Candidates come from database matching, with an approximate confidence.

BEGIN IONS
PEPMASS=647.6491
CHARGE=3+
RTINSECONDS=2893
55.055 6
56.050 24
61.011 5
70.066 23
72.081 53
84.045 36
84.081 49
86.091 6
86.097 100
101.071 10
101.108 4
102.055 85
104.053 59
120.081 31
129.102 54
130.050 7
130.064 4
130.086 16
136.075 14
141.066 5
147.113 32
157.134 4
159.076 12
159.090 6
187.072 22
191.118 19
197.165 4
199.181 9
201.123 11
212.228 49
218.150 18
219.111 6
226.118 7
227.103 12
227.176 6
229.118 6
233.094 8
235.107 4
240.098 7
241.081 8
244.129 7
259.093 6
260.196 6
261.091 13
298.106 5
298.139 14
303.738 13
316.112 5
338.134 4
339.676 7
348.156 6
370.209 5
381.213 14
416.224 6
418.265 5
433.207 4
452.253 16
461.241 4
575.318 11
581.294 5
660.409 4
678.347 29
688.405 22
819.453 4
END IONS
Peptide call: KVFEAIMEGEEPEAYAK
Probability: 99%
Monoisotopic mass: 1939.9237 Da | Precursor error: +0.9 ppm | Matched intensity: 78% | Cleavages seen: 9 of 16 | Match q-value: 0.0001 | Protein's organism: Fructobacillus tropaeoli
Peak annotations:
86.097  imm(L/I)
102.055  imm(E)
104.053  imm(M)
129.102  y1-H2O
72.081  imm(V)
84.081  imm(K-NH3)
84.045  imm(E-H2O)
147.113  y1
120.081  imm(F)
678.347  y6
70.066  imm(P)
187.072  internal EG
688.405  b6
218.150  y2
130.086  y1-NH3
452.253  y4
298.139  internal PEA
381.213  y3
136.075  imm(Y)
261.091  internal ME
227.103  internal EP
159.076  internal EG-CO
575.318  b5
201.123  y2-NH3
233.094  internal ME-CO
241.081  internal EE-H2O
339.676  y6^2+
244.129  b4-NH3^2+
348.156  internal FEA
259.093  internal EE
316.112  internal EGE
581.294  y5
298.106  internal EGE-H2O
819.453  b7
660.409  a6
101.108  a1
235.107  internal AY
461.241  internal FEAI

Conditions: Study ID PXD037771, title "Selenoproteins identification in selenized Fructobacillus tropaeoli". The sample was prepared from Fructobacillus tropaeoli. Conditions of this sample: strain: CRL 2034; material: cell-free extract; medium: MRSf; time: 24 h growth; extract: size-exclusion chromatography selenium peak fraction, trypsin digest. The digesting enzyme was trypsin. Peptides were fragmented with HCD and the spectra were recorded on Q Exactive HF.